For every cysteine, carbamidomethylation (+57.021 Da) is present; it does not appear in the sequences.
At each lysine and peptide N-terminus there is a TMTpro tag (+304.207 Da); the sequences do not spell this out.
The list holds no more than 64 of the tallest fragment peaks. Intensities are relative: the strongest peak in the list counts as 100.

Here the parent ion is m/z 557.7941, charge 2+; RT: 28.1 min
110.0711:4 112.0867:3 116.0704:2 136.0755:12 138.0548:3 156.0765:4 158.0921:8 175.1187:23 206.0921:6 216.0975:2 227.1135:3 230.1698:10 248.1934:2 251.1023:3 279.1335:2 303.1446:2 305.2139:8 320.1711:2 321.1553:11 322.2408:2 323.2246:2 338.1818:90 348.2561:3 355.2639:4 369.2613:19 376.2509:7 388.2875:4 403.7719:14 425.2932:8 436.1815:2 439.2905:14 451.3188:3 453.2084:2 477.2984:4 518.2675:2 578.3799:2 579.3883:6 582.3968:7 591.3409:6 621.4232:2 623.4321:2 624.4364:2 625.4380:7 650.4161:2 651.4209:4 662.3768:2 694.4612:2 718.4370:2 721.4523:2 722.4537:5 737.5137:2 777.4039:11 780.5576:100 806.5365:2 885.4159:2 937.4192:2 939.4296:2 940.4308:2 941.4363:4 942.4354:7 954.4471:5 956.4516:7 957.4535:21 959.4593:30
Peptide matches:
* ATNADYR - 99%
Modified residues: only the fixed ones
Chemical formula: C41[13C]7H76N12[15N]2O16
Calculated mass: 1113.5739 Da
Share of listed intensity explained: 36%
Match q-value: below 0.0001
Protein match: Endonuclease G, mitochondrial (Endog, O08600)
Location: 124-130
Taxon: Mus musculus
Measured neutral mass: 1113.574 Da
Peak assignments: 112.0867 imm. R-NH3, 136.0755 imm. Y, 158.0921 y1-NH3, 175.1187 y1, 305.2139 tag ion, 320.1711 y2-H2O, 321.1553 y2-NH3, 338.1818 y2, 348.2561 a1, 376.2509 b1, 436.1815 y3-NH3, 453.2084 y3, 477.2984 b2, 591.3409 b3, 662.3768 b4, 777.4039 b5

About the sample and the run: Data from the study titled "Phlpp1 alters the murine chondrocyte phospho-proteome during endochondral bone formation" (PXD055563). Sample species: Mus musculus. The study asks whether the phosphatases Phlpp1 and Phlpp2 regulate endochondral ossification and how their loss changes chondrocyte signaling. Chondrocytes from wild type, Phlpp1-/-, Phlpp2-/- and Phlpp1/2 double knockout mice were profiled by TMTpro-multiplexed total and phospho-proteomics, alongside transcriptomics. Recorded for this sample: material: chondrocytes; extract: total protein (unenriched); fraction: 05. Enzyme used for proteolysis: trypsin. Instrument of acquisition: Orbitrap Fusion Lumos.